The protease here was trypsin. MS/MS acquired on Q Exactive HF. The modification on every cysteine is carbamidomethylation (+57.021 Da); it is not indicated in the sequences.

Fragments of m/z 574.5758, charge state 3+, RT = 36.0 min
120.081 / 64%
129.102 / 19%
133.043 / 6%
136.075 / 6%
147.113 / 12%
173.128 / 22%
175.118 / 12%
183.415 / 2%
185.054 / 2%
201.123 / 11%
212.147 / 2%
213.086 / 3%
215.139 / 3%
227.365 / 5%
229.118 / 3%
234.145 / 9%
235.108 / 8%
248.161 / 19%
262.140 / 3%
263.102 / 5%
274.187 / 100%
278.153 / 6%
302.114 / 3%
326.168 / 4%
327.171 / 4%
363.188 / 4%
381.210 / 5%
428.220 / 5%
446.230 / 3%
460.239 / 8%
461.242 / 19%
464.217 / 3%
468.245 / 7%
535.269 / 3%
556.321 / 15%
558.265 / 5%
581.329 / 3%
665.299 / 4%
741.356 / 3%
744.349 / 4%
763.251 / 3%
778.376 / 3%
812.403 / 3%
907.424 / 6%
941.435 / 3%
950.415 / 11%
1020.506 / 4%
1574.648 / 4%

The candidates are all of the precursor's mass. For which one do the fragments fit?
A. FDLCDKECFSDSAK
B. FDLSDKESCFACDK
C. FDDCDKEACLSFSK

C, which is FDDCDKEACLSFSK. Matching the b and y ions to the spectrum gives 3 for A, 4 for B and 11 for C.

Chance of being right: 99%
Peak assignments: imm(F) = 120.081 | y1-H2O = 129.102 | y1 = 147.113 | y2 = 234.145 | a2 = 235.108 | y4 = 468.245 | imm(C(cam)) = 133.043 | b2 = 263.102 | y3 = 381.210 | y13 = 1574.648 | y8 = 941.435 | y5 = 581.329 | y6 = 741.356 | y7 = 812.403 | y9++ = 535.269